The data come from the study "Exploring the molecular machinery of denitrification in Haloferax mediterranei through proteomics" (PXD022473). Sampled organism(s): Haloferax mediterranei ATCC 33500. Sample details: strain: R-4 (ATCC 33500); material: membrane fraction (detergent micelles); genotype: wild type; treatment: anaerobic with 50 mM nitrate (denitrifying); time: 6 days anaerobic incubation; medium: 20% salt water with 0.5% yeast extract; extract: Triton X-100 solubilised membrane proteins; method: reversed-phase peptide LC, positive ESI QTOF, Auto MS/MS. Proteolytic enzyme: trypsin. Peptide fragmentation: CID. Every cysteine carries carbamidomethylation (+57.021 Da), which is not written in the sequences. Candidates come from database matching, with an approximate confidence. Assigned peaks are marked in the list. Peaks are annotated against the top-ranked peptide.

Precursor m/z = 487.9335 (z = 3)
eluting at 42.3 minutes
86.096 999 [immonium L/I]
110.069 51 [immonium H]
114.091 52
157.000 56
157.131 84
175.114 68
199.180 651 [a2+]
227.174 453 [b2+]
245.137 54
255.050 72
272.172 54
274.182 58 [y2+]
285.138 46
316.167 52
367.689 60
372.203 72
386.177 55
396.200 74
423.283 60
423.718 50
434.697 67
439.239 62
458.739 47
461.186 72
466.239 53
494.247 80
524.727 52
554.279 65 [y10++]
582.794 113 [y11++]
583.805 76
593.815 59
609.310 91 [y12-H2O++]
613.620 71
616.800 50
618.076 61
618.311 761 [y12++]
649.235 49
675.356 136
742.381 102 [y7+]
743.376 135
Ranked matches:
#1 LIAGLDHPNEGAVR, 90%
PTMs: none
Molecular formula: C63H104N20O20
Monoisotopic mass: 1460.7736 Da
Explained intensity: 63%
Neutral mass: 1460.779 Da